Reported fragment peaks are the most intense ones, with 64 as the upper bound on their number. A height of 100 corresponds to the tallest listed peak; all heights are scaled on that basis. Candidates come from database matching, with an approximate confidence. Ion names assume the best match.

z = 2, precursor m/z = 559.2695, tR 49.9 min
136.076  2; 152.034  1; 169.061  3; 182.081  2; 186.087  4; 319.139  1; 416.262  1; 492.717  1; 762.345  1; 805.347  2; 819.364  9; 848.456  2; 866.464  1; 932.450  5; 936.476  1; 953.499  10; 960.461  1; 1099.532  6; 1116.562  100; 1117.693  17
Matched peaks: {"819.36": "y7", "932.45": "y8", "186.09": "b2", "169.06": "b2-NH3", "136.08": "imm Y", "182.08": "y1", "319.14": "y2", "762.35": "y6"}
Peptide matches:
- GQIGSLENHY (confidence 0.99)
Theoretical neutral mass: 1116.5200 Da | Bond coverage: 5 of 9 | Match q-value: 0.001 | Protein's organism: Homo sapiens

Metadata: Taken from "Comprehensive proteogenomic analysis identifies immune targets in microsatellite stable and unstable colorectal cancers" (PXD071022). The specimen is from Homo sapiens. Sample details: material: primary tumor tissue (colon); clinical group: colorectal adenocarcinoma; extract: HLA class I peptides (W6/32 immunoprecipitation). The peptides went into the measurement without being digested by a protease. Tandem mass spectra were obtained on Orbitrap Ascend.